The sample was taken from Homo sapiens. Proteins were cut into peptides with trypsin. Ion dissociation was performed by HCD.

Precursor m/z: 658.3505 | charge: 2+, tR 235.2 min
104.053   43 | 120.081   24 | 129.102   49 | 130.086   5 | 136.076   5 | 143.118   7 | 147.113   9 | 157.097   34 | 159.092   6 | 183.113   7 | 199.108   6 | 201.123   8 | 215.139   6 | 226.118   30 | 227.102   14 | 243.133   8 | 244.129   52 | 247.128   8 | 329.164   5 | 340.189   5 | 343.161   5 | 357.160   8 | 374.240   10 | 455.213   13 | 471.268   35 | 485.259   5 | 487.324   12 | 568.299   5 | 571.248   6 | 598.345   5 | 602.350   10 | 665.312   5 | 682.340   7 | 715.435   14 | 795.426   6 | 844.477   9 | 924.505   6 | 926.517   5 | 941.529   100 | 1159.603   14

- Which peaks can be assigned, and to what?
  147.113 [y1 +K], 374.240 [y3 +NL], 487.324 [y4 +L], 602.350 [y5 +D], 715.435 [y6 +I], 844.477 [y7 +E], 941.529 [y8 +P], 471.268 [y8²⁺], 1159.603 [y10 +SM], 157.097 [b1 +[Carbamyl]-I], 244.129 [b2 +S], 130.086 [y1-NH3], 924.505 [y8-NH3], 226.118 [b2-H2O], 357.160 [b3-H2O], 129.102 [a1], 199.108 [int(PE-CO)], 215.139 [int(EI-CO)], 227.102 [int(PE)], 243.133 [int(EI)], 340.189 [int(PEI)], 343.161 [int(DLN)], 455.213 [int(PEID)], 568.299 [int(PEIDL)], 682.340 [int(PEIDLN)], 104.053 [immonium M]

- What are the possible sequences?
  [Carbamyl]-ISMPEIDLNLK
How sure: very strong
Other candidates: none

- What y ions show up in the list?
  y1, y3, y4, y5, y6, y7, y8 and y10.